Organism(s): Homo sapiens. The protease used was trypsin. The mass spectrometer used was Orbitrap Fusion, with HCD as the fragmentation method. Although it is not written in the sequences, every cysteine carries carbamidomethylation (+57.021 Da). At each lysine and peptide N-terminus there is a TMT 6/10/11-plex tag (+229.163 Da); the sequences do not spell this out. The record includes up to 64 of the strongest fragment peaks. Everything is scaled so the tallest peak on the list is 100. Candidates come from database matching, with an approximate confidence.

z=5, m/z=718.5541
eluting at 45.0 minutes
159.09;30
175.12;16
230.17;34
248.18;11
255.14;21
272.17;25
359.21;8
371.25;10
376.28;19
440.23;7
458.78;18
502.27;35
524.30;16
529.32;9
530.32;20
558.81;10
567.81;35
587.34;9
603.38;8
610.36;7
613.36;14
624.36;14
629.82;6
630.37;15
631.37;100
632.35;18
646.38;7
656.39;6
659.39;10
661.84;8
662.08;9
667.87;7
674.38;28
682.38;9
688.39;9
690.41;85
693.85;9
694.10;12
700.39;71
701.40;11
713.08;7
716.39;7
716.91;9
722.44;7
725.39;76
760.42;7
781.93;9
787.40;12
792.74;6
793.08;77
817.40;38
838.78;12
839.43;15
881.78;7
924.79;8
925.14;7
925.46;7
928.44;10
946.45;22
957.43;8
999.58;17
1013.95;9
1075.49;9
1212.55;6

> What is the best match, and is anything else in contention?
  AKEEMSLSDLNSQDRVDHEEWEMVPR	0.99

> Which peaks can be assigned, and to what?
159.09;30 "Imm-W"
175.12;16 "y1"
230.17;34 "tag ion"
248.18;11 "?"
255.14;21 "y2-NH3"
272.17;25 "y2"
359.21;8 "?"
371.25;10 "y3"
376.28;19 "?"
440.23;7 "?"
458.78;18 "b4 2+"
502.27;35 "y4"
524.30;16 "b5 2+"
529.32;9 "?"
530.32;20 "?"
558.81;10 "b6-H2O 2+"
567.81;35 "b6 2+"
587.34;9 "?"
603.38;8 "?"
610.36;7 "?"
613.36;14 "?"
624.36;14 "b7 2+"
629.82;6 "?"
630.37;15 "?"
631.37;100 "?"
632.35;18 "?"
646.38;7 "?"
656.39;6 "?"
659.39;10 "?"
661.84;8 "?"
662.08;9 "?"
667.87;7 "b8 2+"
674.38;28 "?"
682.38;9 "?"
688.39;9 "?"
690.41;85 "?"
693.85;9 "?"
694.10;12 "?"
700.39;71 "?"
701.40;11 "?"
713.08;7 "?"
716.39;7 "b9-H2O 2+"
716.91;9 "?"
722.44;7 "?"
725.39;76 "b9 2+"
760.42;7 "?"
781.93;9 "b10 2+"
787.40;12 "?"
792.74;6 "?"
793.08;77 "b17 3+"
817.40;38 "y6"
838.78;12 "?"
839.43;15 "?"
881.78;7 "b19 3+"
924.79;8 "b20 3+"
925.14;7 "?"
925.46;7 "?"
928.44;10 "y7-H2O"
946.45;22 "y7"
957.43;8 "?"
999.58;17 "?"
1013.95;9 "y16 2+"
1075.49;9 "y8"
1212.55;6 "y9"

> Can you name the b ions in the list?
b4, b5, b6, b7, b8, b9, b10, b17, b19 and b20.

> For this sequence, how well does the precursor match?
A theoretical m/z of 718.5551 puts the error at -1.4 ppm.